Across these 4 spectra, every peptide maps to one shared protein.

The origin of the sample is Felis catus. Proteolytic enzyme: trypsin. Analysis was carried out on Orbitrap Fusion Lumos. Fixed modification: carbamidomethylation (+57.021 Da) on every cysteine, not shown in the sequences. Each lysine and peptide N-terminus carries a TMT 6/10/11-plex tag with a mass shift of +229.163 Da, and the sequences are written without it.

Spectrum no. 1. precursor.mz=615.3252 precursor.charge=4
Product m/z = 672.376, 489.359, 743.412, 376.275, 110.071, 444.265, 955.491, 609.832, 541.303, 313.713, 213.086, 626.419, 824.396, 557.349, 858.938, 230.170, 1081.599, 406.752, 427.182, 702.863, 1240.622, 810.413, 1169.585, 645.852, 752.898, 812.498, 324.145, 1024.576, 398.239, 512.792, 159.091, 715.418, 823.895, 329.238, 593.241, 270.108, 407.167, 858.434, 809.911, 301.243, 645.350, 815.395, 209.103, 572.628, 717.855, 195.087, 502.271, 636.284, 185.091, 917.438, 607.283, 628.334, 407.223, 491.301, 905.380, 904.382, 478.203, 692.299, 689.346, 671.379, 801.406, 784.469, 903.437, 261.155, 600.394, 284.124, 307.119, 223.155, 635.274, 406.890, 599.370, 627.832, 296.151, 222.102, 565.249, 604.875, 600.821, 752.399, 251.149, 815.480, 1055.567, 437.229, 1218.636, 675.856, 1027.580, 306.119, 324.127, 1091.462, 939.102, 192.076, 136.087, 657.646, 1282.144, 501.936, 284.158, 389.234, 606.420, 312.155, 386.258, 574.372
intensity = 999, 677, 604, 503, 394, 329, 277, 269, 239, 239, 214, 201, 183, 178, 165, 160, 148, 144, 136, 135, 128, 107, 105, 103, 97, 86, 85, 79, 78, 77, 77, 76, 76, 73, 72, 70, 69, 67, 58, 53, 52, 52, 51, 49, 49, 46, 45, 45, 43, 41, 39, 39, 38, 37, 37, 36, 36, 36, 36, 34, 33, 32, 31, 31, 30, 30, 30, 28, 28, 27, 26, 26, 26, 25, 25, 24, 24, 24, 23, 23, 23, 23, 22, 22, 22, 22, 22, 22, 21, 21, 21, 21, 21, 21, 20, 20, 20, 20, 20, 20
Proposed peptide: VDIDAPDVDAHGPDWHLK
Chance of being right: 0.99
Assigned peaks:
- y1, 376.275
- y2, 489.359
- y3, 626.419
- y3++, 313.713
- y4, 812.498
- y4++, 406.752
- y6, 1024.576
- y6++, 512.792
- y7, 1081.599
- y7++, 541.303
- y8++, 609.832
- y8+++, 406.890
- y9++, 645.350
- y10++, 702.863
- y11++, 752.399
- y11+++, 501.936
- y12++, 809.911
- y13++, 858.434
- y13+++, 572.628
- b1, 329.238
- b2, 444.265
- b3, 557.349
- b4, 672.376
- b5, 743.412
- b7, 955.491
- b9, 1169.585
- b10, 1240.622
- b11++, 689.346
- b12++, 717.855
- b14++, 823.895
- y4-NH3++, 398.239
- y8-H2O++, 600.821
- a1, 301.243
- a5, 715.418
- internal PD-CO, 185.091
- internal HG, 195.087
- internal AH, 209.103
- internal PD, 213.086
- internal HL-CO, 223.155
- internal HL, 251.149
- internal GPD, 270.108
- internal DAP, 284.124
- internal WH-CO, 296.151
- internal PDV, 312.155
- internal DAH, 324.127
- internal WH, 324.145
- internal HGPD, 407.167
- internal PDVD, 427.182
- internal WHL, 437.229
- internal PDVDAH, 635.274
- H immonium, 110.071
- W immonium, 159.091
- whole tag, 230.170
- y8+++ iso1, 407.223
- y12++ iso1, 810.413

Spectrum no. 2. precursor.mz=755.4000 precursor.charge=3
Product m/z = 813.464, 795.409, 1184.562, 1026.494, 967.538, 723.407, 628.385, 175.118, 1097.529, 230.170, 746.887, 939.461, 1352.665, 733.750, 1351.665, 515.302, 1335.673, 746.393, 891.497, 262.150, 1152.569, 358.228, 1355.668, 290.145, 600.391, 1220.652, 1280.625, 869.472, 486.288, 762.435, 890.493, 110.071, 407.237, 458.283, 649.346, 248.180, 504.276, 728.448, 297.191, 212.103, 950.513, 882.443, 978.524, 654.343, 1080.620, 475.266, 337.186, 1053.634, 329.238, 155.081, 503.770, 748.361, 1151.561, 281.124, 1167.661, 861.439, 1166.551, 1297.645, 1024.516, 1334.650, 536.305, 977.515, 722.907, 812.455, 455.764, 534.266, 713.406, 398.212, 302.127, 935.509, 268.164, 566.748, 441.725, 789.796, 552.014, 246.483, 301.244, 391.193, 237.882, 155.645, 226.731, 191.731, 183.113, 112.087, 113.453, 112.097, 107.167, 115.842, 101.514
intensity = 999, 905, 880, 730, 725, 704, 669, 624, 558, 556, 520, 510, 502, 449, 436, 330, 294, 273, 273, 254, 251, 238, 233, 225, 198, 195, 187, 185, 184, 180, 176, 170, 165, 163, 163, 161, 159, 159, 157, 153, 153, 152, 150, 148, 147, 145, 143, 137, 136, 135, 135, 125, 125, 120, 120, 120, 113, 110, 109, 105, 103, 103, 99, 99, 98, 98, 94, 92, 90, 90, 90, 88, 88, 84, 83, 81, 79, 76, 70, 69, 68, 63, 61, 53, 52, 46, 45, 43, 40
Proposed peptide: VEGLQGPGLSASGSPGHLESR
Chance of being right: 0.99
Assigned peaks:
- y1, 175.118
- y2, 262.150
- y3, 391.193
- y4, 504.276
- y7, 795.409
- y7++, 398.212
- y8, 882.443
- y8++, 441.725
- y9, 939.461
- y10, 1026.494
- y11, 1097.529
- y12, 1184.562
- y13, 1297.645
- b1, 329.238
- b2, 458.283
- b3, 515.302
- b4, 628.385
- b6, 813.464
- b8, 967.538
- b9, 1080.620
- b10, 1167.661
- y12-H2O, 1166.551
- y13-NH3, 1280.625
- b8-NH3, 950.513
- a1, 301.244
- a4, 600.391
- internal GP, 155.081
- internal GPG, 212.103
- internal PGL, 268.164
- internal PGHLE, 534.266
- H immonium, 110.071
- R-NH3 immonium, 112.087
- whole tag, 230.170
Apparently also in the isolation window: QQYLQSIEDR/2 at m/z 754.90, with y2 290.145, b2 486.288, b3 649.346, b4 762.435, b5 890.493, y9 1151.561

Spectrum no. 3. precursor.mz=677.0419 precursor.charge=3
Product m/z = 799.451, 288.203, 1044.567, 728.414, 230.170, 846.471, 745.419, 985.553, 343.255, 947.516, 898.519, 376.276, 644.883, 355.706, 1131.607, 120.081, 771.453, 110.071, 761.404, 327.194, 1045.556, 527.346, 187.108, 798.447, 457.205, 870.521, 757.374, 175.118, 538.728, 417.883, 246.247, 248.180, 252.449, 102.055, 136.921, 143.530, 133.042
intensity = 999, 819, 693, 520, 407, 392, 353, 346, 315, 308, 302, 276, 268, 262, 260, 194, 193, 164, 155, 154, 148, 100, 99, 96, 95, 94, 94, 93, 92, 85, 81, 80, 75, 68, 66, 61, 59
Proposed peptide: LPSGSGAVSPTTGSVVDIR
Chance of being right: 0.99
Assigned peaks:
- y1, 175.118
- y2, 288.203
- y7, 745.419
- y8, 846.471
- y9, 947.516
- y10, 1044.567
- y11, 1131.607
- b1, 343.255
- b6, 728.414
- b7, 799.451
- b8, 898.519
- b9, 985.553
- a7, 771.453
- a8, 870.521
- internal VS, 187.108
- internal PSGSGA, 457.205
- whole tag, 230.170

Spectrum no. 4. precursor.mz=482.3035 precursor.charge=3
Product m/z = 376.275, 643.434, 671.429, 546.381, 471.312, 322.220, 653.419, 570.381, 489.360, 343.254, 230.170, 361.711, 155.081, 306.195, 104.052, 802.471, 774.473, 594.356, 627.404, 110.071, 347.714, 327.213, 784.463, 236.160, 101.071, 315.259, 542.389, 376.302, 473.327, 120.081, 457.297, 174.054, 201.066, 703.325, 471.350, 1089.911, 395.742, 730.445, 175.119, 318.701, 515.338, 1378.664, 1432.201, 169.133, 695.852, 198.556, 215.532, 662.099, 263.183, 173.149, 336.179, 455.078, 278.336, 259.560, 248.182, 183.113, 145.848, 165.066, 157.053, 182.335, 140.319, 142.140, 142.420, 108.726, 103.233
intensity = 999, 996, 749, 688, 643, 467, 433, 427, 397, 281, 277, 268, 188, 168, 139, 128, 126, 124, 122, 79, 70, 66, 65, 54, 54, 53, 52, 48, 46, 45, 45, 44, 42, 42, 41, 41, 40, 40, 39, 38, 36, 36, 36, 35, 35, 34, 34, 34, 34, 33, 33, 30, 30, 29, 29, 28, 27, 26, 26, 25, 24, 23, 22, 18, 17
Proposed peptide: LQVTMPGIK
Chance of being right: 0.99
Assigned peaks:
- y1, 376.275
- y2, 489.360
- y3, 546.381
- y4, 643.434
- y4++, 322.220
- y5, 774.473
- b1, 343.254
- b2, 471.312
- b3, 570.381
- b4, 671.429
- b5, 802.471
- y2-H2O, 471.350
- b4-H2O, 653.419
- b5-H2O, 784.463
- a1, 315.259
- a3, 542.389
- internal PG, 155.081
- Q immonium, 101.071
- M immonium, 104.052
- whole tag, 230.170

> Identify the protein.
AHNAK nucleoprotein (AHNAK, A0ABI8ARF9).